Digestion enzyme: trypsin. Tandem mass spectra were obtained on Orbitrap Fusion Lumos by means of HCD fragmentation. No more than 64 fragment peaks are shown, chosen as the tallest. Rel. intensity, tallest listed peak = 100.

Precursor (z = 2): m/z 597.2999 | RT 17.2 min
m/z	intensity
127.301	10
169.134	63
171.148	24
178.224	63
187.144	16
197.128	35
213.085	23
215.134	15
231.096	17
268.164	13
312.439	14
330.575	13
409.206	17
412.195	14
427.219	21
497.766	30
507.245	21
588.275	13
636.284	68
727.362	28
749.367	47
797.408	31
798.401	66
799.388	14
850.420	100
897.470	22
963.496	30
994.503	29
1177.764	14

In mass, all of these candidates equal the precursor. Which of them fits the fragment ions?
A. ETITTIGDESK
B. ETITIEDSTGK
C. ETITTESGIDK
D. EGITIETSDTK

Option B.

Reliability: confident
Peak labels: 213.085 b2-18; 231.096 b2; 427.219 b4-18; 507.245 y5; 636.284 y6; 749.367 y7; 850.420 y8; 963.496 y9